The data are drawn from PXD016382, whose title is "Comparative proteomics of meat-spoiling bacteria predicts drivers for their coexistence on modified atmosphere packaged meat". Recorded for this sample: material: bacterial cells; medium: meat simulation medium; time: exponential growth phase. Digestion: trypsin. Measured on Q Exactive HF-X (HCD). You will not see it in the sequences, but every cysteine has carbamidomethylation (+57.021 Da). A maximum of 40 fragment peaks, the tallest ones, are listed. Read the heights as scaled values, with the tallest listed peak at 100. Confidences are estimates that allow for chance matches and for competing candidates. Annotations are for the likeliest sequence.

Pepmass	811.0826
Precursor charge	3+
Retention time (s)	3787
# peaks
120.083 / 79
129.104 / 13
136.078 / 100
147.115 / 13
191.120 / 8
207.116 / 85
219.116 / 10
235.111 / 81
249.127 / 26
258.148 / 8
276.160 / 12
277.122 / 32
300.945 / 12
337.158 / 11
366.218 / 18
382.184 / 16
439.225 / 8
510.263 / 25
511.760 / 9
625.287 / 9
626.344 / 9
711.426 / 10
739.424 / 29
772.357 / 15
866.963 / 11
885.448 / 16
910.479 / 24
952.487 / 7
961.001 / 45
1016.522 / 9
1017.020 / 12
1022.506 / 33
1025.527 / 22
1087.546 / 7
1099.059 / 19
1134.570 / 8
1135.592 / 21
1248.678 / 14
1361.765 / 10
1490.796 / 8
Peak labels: 147.115 [y1] | 276.160 [y2] | 439.225 [y3] | 510.263 [y4] | 625.287 [y5] | 772.357 [y6] | 885.448 [y7] | 1022.506 [y8] | 511.760 [y8++] | 1135.592 [y9] | 1248.678 [y10] | 1361.765 [y11] | 1490.796 [y12] | 866.963 [y14++] | 910.479 [y15++] | 961.001 [y16++] | 1025.527 [y17++] | 1099.059 [y18++] | 1134.570 [y19++] | 235.111 [b2] | 382.184 [b3] | 129.104 [y1-H2O] | 258.148 [y2-H2O] | 952.487 [y16-NH3++] | 1016.522 [y17-H2O++] | 1017.020 [y17-NH3++] | 207.116 [a2] | 191.120 [internal AF-CO] | 219.116 [internal AF] | 249.127 [internal FE-CO] | 277.122 [internal FE] | 120.083 [immonium F] | 136.078 [immonium Y]
Candidates:
#1 YAFETSNQELLLHLFDAYEK, probability 90%
Mods: none
Calculated monoisotopic mass: 2430.1743 Da
Mass error: +21.2 ppm
Backbone bonds with an ion: 18 of 19
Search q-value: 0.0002
Taxon: Carnobacterium divergens
Observed mass: 2430.226 Da
Order not shown by the fragments: N7-Q8